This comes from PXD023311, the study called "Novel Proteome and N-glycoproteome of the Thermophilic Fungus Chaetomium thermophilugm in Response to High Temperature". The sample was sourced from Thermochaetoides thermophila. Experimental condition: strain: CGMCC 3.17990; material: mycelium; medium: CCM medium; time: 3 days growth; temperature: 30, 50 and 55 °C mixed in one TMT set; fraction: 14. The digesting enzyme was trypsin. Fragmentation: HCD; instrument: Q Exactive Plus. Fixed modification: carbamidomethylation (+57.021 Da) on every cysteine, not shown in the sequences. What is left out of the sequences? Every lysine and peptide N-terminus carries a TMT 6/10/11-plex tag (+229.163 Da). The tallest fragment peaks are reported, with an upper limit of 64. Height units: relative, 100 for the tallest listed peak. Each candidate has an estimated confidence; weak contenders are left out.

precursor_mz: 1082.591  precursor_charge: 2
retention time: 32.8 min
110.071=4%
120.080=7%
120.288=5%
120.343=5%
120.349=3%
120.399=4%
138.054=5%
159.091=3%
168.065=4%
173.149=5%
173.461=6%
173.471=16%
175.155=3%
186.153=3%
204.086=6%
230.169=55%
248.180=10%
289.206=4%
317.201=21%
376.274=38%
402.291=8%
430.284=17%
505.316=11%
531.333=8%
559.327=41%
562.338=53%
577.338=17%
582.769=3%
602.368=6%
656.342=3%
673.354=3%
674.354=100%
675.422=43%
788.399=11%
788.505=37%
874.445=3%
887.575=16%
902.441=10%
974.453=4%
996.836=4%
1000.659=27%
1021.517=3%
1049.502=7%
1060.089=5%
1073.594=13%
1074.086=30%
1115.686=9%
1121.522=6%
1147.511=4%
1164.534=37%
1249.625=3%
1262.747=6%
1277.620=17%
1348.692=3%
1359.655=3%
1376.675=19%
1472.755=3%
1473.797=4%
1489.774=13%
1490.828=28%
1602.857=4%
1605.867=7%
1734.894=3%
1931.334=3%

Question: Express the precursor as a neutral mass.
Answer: With 1.00728 as the proton mass, (m/z − 1.00728) × 2 = 2163.167 Da.

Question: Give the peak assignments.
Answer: 376.274 y1; 505.316 y2; 562.338 y3; 675.422 y4; 788.505 y5; 887.575 y6; 1000.659 y7; 1115.686 y8; 1262.747 y9; 1490.828 y11; 1605.867 y12; 1734.894 y13; 317.201 b1; 430.284 b2; 559.327 b3; 674.354 b4; 788.399 b5; 902.441 b6; 1049.502 b7; 1164.534 b8; 1277.620 b9; 1376.675 b10; 1489.774 b11; 1602.857 b12; 1473.797 y11-17; 656.342 b4-18; 1147.511 b8-17; 1359.655 b10-17; 1472.755 b11-17; 289.206 a1; 402.291 a2; 531.333 a3; 874.445 a6; 1021.517 a7; 1249.625 a9; 1348.692 a10; 1073.594 parent-18^2; 1074.086 parent-17^2; 120.080 imm F; 230.169 intact tag

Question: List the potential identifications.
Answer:
1. SLEN(+0.98)NNFDLVILGEK [confident, 99%]